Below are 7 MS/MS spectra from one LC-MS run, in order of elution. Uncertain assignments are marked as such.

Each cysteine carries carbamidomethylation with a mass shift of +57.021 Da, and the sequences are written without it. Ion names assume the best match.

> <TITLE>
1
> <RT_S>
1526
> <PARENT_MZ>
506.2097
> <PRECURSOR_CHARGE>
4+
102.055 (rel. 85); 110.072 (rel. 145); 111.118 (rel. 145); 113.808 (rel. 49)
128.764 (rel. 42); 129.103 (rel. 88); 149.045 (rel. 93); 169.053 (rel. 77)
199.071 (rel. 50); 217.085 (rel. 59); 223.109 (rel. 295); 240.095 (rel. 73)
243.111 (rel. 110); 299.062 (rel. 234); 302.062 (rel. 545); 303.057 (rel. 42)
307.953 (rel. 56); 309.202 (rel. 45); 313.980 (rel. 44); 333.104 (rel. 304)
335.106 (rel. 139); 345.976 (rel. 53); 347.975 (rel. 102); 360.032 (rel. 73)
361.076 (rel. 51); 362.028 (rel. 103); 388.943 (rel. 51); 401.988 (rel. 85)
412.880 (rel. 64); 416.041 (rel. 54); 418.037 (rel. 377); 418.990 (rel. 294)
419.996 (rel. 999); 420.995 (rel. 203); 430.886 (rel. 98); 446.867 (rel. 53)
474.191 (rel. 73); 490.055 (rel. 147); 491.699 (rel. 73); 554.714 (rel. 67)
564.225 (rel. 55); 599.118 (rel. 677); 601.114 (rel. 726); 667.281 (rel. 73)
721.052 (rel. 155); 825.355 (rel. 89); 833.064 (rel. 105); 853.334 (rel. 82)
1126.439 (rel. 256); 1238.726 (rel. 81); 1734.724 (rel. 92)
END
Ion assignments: y2 +HS at 243.111 | y6 at 667.281 | y8 +AD at 853.334 | y9++ +E at 491.699 | y11 +GS at 1126.439 | b7 at 825.355 | y11-H2O++ at 554.714 | a2 at 223.109 | imm E at 102.055 | imm H at 110.072
Proposed peptide: SYKMADEAGSEADHEGTHS
Estimated probability: 90%
Error: +1.4 ppm; Bond coverage: 6 of 18; Residues the ladder does not order: S1-E7, G9-S10, A12-D13, H14-T17, H18-S19

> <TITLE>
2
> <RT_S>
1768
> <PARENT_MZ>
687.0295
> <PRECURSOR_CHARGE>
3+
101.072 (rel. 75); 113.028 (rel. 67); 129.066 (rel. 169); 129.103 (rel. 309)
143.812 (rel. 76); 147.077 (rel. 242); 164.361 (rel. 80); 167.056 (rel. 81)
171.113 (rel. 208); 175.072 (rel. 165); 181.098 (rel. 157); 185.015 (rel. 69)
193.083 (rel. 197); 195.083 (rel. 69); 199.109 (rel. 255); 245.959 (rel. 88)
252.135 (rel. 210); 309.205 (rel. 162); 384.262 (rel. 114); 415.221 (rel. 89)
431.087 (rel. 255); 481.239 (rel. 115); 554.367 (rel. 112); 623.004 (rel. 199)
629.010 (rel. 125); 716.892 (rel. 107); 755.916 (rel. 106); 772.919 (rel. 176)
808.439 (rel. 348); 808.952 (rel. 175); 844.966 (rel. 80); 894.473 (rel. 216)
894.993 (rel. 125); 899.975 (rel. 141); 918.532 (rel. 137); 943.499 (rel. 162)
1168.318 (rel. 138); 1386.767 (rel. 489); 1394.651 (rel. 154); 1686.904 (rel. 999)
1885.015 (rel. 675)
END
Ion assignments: y2 +SS at 193.083 | y10 at 918.532 | y14 at 1386.767 | y16++ +GT at 772.919 | y17++ +A at 808.439 | y18 +A at 1686.904 | y19++ +T at 894.473 | y20 +P at 1885.015 | y20+++ at 629.010 | b2 +SS at 175.072 | a2 at 147.077 | int(AG-CO) at 101.072 | int(AG) at 129.066 | int(GL) at 171.113 | int(PT-H2O) at 181.098 | int(PT) at 199.109 | int(KVGV) at 384.262
Proposed peptide: SSPTAAGTPNKETAGLKVGVSS
Estimated probability: 90%
Error: +3.6 ppm; Bond coverage: 8 of 21; Residues the ladder does not order: G7-T8, P9-E12, T13-V20

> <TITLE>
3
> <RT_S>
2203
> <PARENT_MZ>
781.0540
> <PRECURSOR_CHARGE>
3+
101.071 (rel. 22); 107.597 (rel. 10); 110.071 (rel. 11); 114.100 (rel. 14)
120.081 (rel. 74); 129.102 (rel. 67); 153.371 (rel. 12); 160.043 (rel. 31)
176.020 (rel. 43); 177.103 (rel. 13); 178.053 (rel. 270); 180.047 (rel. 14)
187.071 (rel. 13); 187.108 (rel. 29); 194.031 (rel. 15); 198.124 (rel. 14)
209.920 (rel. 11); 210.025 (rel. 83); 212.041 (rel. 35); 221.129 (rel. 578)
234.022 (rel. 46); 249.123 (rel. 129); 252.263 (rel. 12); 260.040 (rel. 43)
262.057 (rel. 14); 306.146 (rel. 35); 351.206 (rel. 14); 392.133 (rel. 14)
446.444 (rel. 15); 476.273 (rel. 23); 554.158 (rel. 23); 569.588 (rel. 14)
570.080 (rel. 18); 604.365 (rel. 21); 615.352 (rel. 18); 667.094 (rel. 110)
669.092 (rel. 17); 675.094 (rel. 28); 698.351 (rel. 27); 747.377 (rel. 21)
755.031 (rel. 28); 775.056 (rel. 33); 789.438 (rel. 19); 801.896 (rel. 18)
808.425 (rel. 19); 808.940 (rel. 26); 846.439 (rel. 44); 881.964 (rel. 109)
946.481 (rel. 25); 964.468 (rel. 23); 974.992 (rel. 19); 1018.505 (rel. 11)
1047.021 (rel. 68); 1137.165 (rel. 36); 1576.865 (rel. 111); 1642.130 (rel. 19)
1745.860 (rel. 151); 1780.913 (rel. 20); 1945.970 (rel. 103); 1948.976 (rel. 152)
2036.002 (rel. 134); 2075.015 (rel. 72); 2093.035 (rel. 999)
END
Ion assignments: y4 at 476.273 | y5 +K at 604.365 | y13 at 1576.865 | y14++ +D at 846.439 | y15++ +A at 881.964 | y16++ +E at 946.481 | y17 +G at 1948.976 | y17++ at 974.992 | y18 +S at 2036.002 | y18++ at 1018.505 | y19 +G at 2093.035 | y19++ at 1047.021 | y19+++ at 698.351 | b2 +TF at 249.123 | b3 +G at 306.146 | y10-NH3++ at 615.352 | y15-NH3 at 1745.860 | y19-H2O at 2075.015 | a2 at 221.129 | parent-H2O+++ at 775.056 | int(GE) at 187.071 | imm F at 120.081
Proposed peptide: TFGSGEADCGLRPLFEKKSLE
Estimated probability: 90%
Error: -0.8 ppm; Bond coverage: 9 of 20; Residues the ladder does not order: T1-F2, C9-E16, K18-E21

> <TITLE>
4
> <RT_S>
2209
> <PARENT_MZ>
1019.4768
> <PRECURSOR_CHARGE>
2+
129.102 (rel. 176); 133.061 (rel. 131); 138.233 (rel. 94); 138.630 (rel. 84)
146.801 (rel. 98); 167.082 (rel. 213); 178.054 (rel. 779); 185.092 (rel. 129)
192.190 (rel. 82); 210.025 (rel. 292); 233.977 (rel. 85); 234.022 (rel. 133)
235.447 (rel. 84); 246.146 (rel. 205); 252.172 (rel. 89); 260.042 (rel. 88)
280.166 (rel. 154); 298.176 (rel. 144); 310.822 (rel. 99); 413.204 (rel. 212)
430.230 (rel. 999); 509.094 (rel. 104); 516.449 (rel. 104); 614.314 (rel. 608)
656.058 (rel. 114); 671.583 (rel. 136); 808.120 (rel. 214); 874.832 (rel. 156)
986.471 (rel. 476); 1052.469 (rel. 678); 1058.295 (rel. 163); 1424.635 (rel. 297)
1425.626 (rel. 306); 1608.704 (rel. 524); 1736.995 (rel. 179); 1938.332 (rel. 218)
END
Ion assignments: y1 +N at 133.061 | y2 +L at 246.146 | y4 +PS at 430.230 | y6 +PS at 614.314 | y10 at 986.471 | b10 at 1052.469 | b14 at 1424.635 | y4-NH3 at 413.204 | int(PS-H2O) at 167.082 | int(PS) at 185.092 | int(PSL-H2O) at 280.166 | int(PSL) at 298.176 | b14 iso1 at 1425.626
Proposed peptide: (pyro)-QEKPSSPSPMPSSTPSPSLN
Estimated probability: 90%
Error: +1.5 ppm; Bond coverage: 5 of 19; Residues the ladder does not order: Q1-M10, P11-T14, P15-S16, P17-S18

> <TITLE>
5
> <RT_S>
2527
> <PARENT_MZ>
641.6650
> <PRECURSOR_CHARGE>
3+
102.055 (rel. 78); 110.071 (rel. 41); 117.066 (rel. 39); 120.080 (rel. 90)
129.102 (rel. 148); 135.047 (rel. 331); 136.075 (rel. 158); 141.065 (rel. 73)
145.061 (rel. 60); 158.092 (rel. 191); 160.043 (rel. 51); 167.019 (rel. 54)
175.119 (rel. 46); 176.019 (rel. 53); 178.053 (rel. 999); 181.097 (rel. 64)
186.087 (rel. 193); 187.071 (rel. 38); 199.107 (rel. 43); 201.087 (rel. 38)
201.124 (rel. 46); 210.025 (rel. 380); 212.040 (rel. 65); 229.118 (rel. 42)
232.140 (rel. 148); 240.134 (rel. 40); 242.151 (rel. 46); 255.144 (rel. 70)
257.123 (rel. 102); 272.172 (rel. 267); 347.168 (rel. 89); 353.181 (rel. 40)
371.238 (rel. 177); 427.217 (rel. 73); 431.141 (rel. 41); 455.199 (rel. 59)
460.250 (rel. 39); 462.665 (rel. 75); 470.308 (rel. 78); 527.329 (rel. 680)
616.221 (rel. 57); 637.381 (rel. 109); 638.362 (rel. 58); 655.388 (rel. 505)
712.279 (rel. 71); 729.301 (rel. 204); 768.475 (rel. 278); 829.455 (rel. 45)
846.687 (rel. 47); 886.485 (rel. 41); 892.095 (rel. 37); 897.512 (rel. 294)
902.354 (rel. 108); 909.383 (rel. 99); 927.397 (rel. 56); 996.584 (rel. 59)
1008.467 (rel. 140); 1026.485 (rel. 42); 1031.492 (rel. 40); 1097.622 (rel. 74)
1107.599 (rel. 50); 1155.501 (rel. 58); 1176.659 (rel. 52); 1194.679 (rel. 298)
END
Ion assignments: y1 +R at 175.119 | y2 +P at 272.172 | y3 +V at 371.238 | y4 +V at 470.308 | y5 +G at 527.329 | y6 +Q at 655.388 | y7 +L at 768.475 | y8 +E at 897.512 | y9 +V at 996.584 | y10 +T at 1097.622 | y11 +P at 1194.679 | b2 +NA at 186.087 | b3 +A at 257.123 | b6 +EDD at 616.221 | b7 +L at 729.301 | b9 +PT at 927.397 | b10 +V at 1026.485 | b11 +E at 1155.501 | y2-NH3 at 255.144 | y6-NH3 at 638.362 | y11-H2O at 1176.659 | b7-NH3 at 712.279 | b9-H2O at 909.383 | b10-H2O at 1008.467 | a2 at 158.092 | int(PT-H2O) at 181.097 | int(PT) at 199.107 | int(AE) at 201.087 | int(TV) at 201.124 | int(DL) at 229.118 | int(LQ) at 242.151 | int(DLPT) at 427.217 | int(AEDD) at 431.141 | imm E at 102.055
Proposed peptide: NAAEDDLPTVELQGVVPR
Estimated probability: 99%
Error: -0.7 ppm; Bond coverage: 14 of 17; Residues the ladder does not order: N1-A2, E4-D6

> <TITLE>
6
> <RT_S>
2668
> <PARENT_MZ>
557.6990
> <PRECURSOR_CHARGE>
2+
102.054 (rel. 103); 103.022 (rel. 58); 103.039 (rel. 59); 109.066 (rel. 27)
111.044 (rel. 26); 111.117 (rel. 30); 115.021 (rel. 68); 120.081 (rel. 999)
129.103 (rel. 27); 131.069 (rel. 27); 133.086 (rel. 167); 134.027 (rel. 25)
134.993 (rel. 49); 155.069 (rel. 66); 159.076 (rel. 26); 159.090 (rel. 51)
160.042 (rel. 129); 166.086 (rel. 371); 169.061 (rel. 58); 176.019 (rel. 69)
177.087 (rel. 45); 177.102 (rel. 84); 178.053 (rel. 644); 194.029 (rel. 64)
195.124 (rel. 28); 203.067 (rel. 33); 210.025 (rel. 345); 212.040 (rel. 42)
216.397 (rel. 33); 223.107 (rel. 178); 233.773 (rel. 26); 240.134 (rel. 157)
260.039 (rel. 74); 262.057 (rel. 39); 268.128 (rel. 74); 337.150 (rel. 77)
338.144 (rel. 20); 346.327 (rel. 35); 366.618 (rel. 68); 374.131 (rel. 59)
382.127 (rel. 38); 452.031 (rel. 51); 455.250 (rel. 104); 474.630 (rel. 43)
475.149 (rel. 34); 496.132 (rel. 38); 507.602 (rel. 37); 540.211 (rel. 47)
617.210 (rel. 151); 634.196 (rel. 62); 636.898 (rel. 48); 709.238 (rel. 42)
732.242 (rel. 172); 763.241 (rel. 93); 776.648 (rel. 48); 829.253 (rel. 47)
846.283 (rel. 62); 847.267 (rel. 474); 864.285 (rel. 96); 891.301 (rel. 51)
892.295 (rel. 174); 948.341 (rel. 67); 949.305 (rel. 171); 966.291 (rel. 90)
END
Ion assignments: nothing assigned
Proposed peptide: unknown

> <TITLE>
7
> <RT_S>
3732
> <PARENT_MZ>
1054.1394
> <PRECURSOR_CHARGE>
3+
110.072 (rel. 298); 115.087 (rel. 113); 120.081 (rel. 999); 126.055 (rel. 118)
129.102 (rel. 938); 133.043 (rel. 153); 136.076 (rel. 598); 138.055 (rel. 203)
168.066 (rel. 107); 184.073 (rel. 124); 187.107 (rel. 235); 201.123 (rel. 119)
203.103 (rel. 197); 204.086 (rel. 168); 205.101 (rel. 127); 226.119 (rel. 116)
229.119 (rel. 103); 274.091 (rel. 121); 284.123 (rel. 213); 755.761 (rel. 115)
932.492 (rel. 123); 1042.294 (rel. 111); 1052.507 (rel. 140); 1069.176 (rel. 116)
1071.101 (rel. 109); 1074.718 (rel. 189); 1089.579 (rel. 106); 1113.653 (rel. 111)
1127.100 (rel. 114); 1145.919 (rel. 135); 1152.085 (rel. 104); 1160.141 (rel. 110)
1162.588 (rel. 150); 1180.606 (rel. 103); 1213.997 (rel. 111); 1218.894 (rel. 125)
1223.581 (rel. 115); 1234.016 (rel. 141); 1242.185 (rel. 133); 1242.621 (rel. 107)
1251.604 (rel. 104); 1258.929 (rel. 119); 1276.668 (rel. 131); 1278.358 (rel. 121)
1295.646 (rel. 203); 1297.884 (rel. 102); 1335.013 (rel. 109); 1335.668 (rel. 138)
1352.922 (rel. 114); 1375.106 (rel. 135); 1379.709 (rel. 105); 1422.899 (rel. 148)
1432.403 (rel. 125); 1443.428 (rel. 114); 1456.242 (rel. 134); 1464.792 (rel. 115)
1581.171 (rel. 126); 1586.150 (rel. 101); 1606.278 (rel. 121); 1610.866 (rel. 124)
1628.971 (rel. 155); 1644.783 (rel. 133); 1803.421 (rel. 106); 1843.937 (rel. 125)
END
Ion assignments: nothing assigned
Proposed peptide: no peptide assigned

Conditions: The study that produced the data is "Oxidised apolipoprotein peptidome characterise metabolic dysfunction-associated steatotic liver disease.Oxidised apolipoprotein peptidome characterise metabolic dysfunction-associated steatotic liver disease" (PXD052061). Organism of origin: Homo sapiens. Experimental condition: material: serum. The samples were not digested with a protease. Spectrometer: Q Exactive.